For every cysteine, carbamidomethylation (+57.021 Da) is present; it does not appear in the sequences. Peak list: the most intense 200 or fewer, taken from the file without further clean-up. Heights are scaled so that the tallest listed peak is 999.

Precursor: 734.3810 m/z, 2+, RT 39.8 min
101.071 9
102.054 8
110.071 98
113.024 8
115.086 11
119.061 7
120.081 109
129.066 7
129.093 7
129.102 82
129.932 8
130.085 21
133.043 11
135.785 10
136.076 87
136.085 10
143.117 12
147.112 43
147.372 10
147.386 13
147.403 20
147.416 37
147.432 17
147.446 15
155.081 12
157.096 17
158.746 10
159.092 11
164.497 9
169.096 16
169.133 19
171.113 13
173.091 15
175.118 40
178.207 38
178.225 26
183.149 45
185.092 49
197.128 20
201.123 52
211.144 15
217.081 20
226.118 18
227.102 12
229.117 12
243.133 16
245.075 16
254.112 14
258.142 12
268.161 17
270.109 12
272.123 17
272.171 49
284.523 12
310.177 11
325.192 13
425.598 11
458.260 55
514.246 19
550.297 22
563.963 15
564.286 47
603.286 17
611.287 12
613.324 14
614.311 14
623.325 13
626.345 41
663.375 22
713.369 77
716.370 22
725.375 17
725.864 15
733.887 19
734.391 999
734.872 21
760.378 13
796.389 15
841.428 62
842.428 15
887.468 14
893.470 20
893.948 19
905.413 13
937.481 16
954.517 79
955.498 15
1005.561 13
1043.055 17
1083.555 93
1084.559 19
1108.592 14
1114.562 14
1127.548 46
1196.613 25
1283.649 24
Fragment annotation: 175.12 (y1); 272.17 (y2); 458.26 (y3); 626.35 (y5); 713.37 (y6); 841.43 (y7); 954.52 (y8); 1083.56 (y9); 1283.65 (y11); 185.09 (b2); 272.12 (b3); 514.25 (b5); 1196.61 (b11); 937.48 (y8-NH3); 254.11 (b3-H2O); 157.10 (a2); 725.38 (p-H2O++); 725.86 (p-NH3++); 734.39 (p++); 101.07 (immonium Q); 102.05 (immonium E); 159.09 (immonium W); 842.43 (y7 13C); 1084.56 (y9 13C)
First choice: SPSLELQSPAWPR
Posterior probability: 0.99
Close rivals: -
Modified residues: none; Formula: C66H102N18O20; Theoretical neutral mass: 1466.7518 Da; Precursor error: -2.9 ppm; Explained intensity: 53%; Backbone bonds with an ion: 10 of 12; Precursor neutral mass: 1466.747 Da; Cleavage: one end was not made by the enzyme

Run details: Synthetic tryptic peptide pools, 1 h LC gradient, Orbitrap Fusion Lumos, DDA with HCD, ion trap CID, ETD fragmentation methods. Sample details: run type: standard; material: synthetic tryptic peptide pool. Peptides were fragmented with HCD. Sample: chemically synthesised peptides.